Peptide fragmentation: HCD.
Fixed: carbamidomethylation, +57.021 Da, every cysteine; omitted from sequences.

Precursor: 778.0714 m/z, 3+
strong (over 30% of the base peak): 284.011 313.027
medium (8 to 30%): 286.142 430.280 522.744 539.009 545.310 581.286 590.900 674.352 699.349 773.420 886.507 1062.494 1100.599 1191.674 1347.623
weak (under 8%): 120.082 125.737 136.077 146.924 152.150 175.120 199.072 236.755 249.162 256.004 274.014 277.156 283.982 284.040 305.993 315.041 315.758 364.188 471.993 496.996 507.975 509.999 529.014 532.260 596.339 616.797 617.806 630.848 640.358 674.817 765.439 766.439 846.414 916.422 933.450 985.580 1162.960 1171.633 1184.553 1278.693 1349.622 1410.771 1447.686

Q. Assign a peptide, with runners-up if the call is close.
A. RVVNDDFSEVADVLVEDGVVR
Confidence: very high, 99%

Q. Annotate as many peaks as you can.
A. 120.082 (imm F), 175.120 (y1), 286.142 (internal VAD), 430.280 (y4), 522.744 (b9-H2O^2), 545.310 (y5), 581.286 (b10^2), 616.797 (b11^2), 674.352 (y6), 699.349 (b6), 773.420 (y7), 846.414 (b7), 886.507 (y8), 916.422 (b8-NH3), 933.450 (b8), 985.580 (y9), 1062.494 (b9), 1100.599 (y10), 1171.633 (y11), 1347.623 (b12)

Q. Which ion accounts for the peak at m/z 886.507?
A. The peak at m/z 886.507 is assigned to y8, which represents the last 8 residues (LVEDGVVR), charge 1+.

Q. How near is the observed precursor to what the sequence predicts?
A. That is an error of +9.3 ppm, since the calculated m/z is 778.0642.

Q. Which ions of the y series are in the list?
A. y1, y4, y5, y6, y7, y8, y9, y10 and y11.